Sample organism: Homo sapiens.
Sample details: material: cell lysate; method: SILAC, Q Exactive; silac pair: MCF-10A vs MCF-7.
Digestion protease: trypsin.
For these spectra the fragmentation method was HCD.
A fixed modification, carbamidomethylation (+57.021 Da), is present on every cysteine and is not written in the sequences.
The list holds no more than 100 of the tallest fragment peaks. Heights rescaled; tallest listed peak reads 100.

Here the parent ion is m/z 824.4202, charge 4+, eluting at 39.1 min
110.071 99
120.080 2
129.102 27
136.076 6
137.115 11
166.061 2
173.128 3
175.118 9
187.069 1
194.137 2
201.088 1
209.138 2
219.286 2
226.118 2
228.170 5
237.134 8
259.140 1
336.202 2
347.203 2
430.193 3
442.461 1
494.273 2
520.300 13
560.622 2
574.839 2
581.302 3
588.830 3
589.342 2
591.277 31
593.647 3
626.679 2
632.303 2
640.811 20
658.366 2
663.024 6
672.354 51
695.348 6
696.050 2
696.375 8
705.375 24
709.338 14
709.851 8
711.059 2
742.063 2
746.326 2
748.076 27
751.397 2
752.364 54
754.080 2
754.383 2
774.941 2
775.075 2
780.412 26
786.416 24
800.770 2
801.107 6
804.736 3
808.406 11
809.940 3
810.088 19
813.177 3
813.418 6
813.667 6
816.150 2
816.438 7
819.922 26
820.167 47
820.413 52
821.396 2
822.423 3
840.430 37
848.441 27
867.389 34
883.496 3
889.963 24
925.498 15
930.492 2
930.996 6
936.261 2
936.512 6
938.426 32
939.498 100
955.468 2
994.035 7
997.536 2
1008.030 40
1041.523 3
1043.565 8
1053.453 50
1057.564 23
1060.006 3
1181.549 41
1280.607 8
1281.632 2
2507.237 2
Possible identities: {"IGVITNRERHPGSFDVVHVKDAN(+0.98)GNSFATR": "99%"}
Modifications: deamidation on N23
Elemental formula: C142H224N46O45
Calculated mass: 3293.6654 Da
Error: -4.1 ppm
Matched intensity: 82%
Bonds covered: 17 of 29
Source protein: Small ribosomal subunit protein eS4, X isoform (RPS4X, P62701)
Measured neutral mass: 3293.652 Da
Residues the ladder does not order: I1-E8, P11-D15, A28-T29
Identified fragments: {"110.071": "immonium H", "120.080": "immonium F", "175.118": "y1", "187.069": "int DA", "209.138": "int VH-CO", "228.170": "int VK", "237.134": "int VH", "259.140": "y2-NH3", "336.202": "int VVH", "347.203": "y3", "430.193": "int KDAN(+0.98)", "494.273": "y4", "520.300": "b9(2+)", "560.622": "b15(3+)", "581.302": "y5", "588.830": "b10(2+)", "591.277": "y11(2+)", "593.647": "b16(3+)", "632.303": "y12-NH3(2+)", "640.811": "y12(2+)", "672.354": "b18(3+)", "695.348": "y6", "705.375": "b19(3+)", "709.338": "y13(2+)", "748.076": "b20(3+)", "752.364": "y7", "786.416": "b21(3+)", "804.736": "y22(3+)", "808.406": "y15(2+)", "810.088": "b22(3+)", "819.922": "precursor-H2O(4+)", "820.167": "precursor-NH3(4+)", "820.413": "precursor-NH3(4+) 13C", "840.430": "b15(2+)", "848.441": "b23(3+)", "867.389": "y8", "883.496": "b8", "889.963": "b16(2+)", "930.492": "b17-H2O(2+)", "930.996": "b17-NH3(2+)", "938.426": "y9", "939.498": "b17(2+)", "1008.030": "b18(2+)", "1053.453": "y10", "1057.564": "b19(2+)", "1060.006": "y20(2+)", "1181.549": "y11", "1280.607": "y12"}